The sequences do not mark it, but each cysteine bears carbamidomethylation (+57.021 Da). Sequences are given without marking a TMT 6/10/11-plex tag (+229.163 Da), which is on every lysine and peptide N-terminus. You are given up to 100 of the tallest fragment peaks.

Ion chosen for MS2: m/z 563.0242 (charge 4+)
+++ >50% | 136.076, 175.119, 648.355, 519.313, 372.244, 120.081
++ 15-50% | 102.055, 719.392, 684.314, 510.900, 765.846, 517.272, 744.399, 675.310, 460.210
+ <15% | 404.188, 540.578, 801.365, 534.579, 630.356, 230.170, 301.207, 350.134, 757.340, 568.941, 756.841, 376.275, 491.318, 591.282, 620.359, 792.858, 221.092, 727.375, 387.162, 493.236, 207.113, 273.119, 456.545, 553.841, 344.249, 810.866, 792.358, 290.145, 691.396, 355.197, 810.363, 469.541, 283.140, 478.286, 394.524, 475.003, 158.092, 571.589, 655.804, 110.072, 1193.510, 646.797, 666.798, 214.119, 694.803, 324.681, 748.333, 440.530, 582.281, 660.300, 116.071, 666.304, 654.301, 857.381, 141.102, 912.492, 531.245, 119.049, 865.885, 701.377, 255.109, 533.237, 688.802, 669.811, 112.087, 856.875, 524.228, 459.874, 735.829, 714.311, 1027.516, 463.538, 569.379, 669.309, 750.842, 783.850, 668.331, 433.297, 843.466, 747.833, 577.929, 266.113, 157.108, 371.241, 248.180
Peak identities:
mz,ion
175.119,y1 +R
290.145,y2 +D
404.188,y3 +N
517.272,y4 +I
630.356,y5 +L
744.399,y6 +N
843.466,y7 +V
655.804,y11²⁺
684.314,y12²⁺ +G
765.846,y13²⁺ +Y
801.365,y14²⁺ +A
865.885,y15²⁺ +E
301.207,b1 +A
372.244,b2 +A
519.313,b3 +F
648.355,b4 +E
719.392,b5 +A
157.108,y1-H2O
158.092,y1-NH3
273.119,y2-NH3
387.162,y3-NH3
727.375,y6-NH3
912.492,y8-H2O
1027.516,y9-NH3
646.797,y11-H2O²⁺
675.310,y12-H2O²⁺
756.841,y13-H2O²⁺
757.340,y13-NH3²⁺
792.358,y14-H2O²⁺
792.858,y14-NH3²⁺
856.875,y15-H2O²⁺
701.377,b5-H2O
344.249,a2
491.318,a3
620.359,a4
691.396,a5
214.119,internal-VN
221.092,internal-YG
102.055,immonium E
112.087,immonium R-NH3
120.081,immonium F
136.076,immonium Y
230.170,tag ion
857.381,y15-H2O²⁺ M+1
Peptide call: AAFEAYGEVNSVNLINDR with a calcium ion in place of two protons (+37.947 Da); the site is not settled
Est. probability: 0.90
Protein's organism: Oceanidesulfovibrio marinus
Neutral mass: 2248.068 Da

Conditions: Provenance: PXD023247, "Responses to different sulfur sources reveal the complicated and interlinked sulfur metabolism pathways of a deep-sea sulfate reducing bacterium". This sample is of Oceanidesulfovibrio marinus origin. Experimental condition: run type: fraction series; strain: CS1; material: cells. Protein cleavage by trypsin. Instrument = Q Exactive Plus; fragmentation = HCD.